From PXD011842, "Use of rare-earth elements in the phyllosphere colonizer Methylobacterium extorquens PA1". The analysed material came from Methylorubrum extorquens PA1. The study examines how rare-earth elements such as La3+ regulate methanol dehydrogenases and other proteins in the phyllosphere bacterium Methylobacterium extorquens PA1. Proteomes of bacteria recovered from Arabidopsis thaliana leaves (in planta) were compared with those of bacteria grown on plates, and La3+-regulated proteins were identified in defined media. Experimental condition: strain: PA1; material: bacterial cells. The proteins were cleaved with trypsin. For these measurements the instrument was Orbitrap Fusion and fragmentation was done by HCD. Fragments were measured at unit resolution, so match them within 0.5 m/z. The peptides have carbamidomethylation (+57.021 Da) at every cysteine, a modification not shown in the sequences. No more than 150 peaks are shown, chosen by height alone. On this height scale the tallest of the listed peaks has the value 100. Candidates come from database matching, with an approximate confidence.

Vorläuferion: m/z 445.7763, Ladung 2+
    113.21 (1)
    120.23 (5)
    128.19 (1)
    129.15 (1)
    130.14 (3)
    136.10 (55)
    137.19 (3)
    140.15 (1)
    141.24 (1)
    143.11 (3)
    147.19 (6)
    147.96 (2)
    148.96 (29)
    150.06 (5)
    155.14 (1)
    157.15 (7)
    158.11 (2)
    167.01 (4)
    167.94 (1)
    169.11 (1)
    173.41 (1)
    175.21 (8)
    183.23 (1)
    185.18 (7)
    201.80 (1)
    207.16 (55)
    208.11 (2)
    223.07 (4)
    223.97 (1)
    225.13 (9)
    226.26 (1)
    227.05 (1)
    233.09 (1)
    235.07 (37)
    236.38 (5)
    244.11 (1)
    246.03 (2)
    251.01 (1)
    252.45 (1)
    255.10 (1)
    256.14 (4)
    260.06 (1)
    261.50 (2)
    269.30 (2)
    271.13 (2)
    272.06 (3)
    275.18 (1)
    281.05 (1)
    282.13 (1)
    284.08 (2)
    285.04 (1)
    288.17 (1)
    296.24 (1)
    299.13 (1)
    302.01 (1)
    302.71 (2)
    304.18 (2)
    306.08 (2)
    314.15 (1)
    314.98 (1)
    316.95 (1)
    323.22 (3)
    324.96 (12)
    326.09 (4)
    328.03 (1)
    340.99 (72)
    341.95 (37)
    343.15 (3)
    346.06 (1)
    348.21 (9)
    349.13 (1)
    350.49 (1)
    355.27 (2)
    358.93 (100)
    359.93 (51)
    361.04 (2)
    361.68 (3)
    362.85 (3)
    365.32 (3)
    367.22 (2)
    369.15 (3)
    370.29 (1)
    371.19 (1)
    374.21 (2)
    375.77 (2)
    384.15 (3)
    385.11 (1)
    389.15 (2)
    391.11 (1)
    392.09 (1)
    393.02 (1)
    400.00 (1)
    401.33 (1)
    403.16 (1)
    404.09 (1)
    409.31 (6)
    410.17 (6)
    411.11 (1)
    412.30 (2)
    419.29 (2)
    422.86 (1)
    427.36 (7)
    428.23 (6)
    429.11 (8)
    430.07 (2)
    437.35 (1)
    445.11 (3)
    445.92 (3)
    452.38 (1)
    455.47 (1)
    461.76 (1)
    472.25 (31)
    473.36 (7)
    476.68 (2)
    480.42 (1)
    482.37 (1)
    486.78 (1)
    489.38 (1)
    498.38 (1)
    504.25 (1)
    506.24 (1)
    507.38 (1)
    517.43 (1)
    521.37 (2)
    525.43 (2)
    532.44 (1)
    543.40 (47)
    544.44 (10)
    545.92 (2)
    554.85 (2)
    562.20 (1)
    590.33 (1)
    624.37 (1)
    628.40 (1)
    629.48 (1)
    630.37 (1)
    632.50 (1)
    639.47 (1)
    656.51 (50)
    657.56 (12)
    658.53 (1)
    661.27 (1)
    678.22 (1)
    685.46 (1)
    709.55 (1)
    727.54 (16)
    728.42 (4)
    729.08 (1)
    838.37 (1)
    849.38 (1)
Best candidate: YALALAIR
How sure: 99%
Formula: C42H71N11O10 | Calculated monoisotopic mass: 889.5385 Da | Precursor error: -0.6 ppm | Intensity explained: 33% | Backbone bonds with an ion: 5 of 7 | Neutral mass: 889.538 Da | Order taken from the database: L5-I7
Matched peaks:
* 175.21 = y1+
* 472.25 = y4+
* 543.40 = y5+
* 656.51 = y6+
* 727.54 = y7+
* 235.07 = b2+
* 348.21 = b3+
* 419.29 = b4+
* 157.15 = y1-H2O+
* 207.16 = a2+
* 473.36 = y4+ M+1
* 544.44 = y5+ M+1
* 657.56 = y6+ M+1
* 728.42 = y7+ M+1